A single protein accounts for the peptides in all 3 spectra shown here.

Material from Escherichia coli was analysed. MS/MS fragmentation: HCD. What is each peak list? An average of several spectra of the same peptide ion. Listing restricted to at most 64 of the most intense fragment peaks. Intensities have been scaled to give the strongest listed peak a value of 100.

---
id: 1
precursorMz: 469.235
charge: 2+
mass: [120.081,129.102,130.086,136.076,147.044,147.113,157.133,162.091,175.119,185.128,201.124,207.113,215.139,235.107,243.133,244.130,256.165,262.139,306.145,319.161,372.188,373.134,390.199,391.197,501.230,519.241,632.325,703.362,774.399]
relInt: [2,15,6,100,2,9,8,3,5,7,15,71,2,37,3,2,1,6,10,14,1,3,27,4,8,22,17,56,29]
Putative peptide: YAAIEAGDK - 99%
Fragment matches:
- imm. Y, 136.076
- a2, 207.113
- y7, 703.362
- b2, 235.107
- y8, 774.399
- y4, 390.199
- y5, 519.241
- y6, 632.325
- y1-18, 129.102
- y3, 319.161
- b3, 306.145
- y1, 147.113
- y5-18, 501.230
- internal-AI-28, 157.133
- internal-AI, 185.128
- y1-17, 130.086
- y2, 262.139
- y4+i, 391.197
- internal-EAGD, 373.134
- internal-IE, 243.133
- y2-18, 244.130
- internal-IE-28, 215.139
- internal-AAI, 256.165
- y4-18, 372.188

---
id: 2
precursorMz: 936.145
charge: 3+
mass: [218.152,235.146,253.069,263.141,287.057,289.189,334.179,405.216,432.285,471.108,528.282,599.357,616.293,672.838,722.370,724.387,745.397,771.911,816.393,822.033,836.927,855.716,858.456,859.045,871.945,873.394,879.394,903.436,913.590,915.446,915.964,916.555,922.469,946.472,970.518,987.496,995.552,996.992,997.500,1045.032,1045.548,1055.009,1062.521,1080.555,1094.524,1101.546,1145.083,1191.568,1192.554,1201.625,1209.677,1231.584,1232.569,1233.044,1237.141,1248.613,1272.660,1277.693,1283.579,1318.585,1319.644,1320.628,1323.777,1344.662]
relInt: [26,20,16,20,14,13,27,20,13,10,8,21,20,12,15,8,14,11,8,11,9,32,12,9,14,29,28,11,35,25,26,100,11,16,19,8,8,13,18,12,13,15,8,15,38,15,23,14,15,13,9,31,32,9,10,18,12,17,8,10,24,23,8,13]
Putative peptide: VYAAIEAGDKAAAQKAFNEMQPIVDR - 99%
Fragment matches:
- y10-17+i, 1232.569
- y10-17, 1231.584
- b3, 334.179
- y11, 1319.644
- y21^2, 1145.083
- y11+i, 1320.628
- y5, 599.357
- y10-17^2, 616.293
- b2, 263.141
- a2, 235.146
- b4, 405.216
- y10, 1248.613
- y20^2, 1080.555
- y9, 1101.546
- y22^2, 1201.625
- y19^2+i, 1045.548
- y7, 858.456
- y19^2, 1045.032
- y24^2, 1272.660
- y23^2, 1237.141
- y8, 987.496

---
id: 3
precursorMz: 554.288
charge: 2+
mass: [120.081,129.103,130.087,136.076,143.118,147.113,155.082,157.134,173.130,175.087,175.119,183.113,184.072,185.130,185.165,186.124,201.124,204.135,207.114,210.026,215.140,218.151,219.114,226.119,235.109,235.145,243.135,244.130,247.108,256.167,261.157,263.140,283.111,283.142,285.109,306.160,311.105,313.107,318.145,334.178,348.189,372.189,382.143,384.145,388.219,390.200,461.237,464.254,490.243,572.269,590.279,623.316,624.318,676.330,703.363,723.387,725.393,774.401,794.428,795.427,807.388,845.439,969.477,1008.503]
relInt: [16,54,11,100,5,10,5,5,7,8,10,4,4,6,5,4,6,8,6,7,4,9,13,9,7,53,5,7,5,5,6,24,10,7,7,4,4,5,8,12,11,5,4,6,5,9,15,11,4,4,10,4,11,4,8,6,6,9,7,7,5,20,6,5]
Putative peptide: VYAAIEAGDKA - 99%
Fragment matches:
- imm. Y, 136.076
- a2, 235.145
- b2, 263.140
- y9, 845.439
- y5, 461.237
- b3, 334.178
- y6, 590.279
- y4, 390.200
- y2, 218.151
- y8, 774.401
- y7, 703.363
- internal-DK, 244.130
- internal-YA, 235.109
- y2-17, 201.124
- internal-YA-28, 207.114
- internal-AI, 185.130
- internal-IE, 243.135
- internal-AAI, 256.167
- y4-18, 372.189
- y10, 1008.503
- internal-AI-28, 157.134
- y6-18, 572.269
- internal-IE-28, 215.140

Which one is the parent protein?
Small ribosomal subunit protein bS20 (rpsT, P0A7U7).

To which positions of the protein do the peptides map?
VYAAIEAGDKA (35-45), VYAAIEAGDKAAAQKAFNEMQPIVDR (35-60), YAAIEAGDK (36-44).

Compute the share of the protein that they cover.
That is 26 of 87 residues, so 30%.